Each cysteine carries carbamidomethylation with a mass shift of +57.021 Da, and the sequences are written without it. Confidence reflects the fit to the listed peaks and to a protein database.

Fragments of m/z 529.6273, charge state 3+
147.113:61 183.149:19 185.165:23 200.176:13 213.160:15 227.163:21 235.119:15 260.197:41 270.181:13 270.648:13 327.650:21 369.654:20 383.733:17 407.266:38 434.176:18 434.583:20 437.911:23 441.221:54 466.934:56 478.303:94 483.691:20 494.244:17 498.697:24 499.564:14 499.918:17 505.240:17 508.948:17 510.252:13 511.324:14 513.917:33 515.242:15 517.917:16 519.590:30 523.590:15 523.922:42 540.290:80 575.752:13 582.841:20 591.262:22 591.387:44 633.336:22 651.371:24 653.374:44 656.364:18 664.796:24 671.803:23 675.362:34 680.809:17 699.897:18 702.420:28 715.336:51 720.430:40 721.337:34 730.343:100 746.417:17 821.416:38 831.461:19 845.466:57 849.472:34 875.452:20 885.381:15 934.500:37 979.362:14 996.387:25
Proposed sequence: TSPHGILDILVHER
Confidence: 99%
Calculated mass: 1585.8576 Da; Bonds covered: 7 of 13; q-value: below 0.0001; Protein match: Protein ELYS (AHCTF1, Q8WYP5); Precursor neutral mass: 1585.860 Da
Annotation: 540.29 (y4+), 466.93 (y12+++), 441.22 (y3+), 653.37 (y5+), 821.42 (b8+), 934.50 (b9+), 651.37 (y11++), 434.58 (y11+++), 582.84 (y10++), 699.90 (y12++), 383.73 (y6++), 270.65 (y4++)

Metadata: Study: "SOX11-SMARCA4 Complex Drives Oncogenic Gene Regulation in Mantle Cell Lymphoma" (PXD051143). The origin of the sample is Homo sapiens. Sample details: strain: JVM2; material: nuclear protein extract; genotype: BioID2 only (control); treatment: doxycycline 0.1 ug/mL and biotin 50 uM; time: 24 h; extract: streptavidin pull-down of biotinylated proteins. Proteolytic enzyme: trypsin. Instrument: Orbitrap Fusion Lumos (fragmentation by HCD).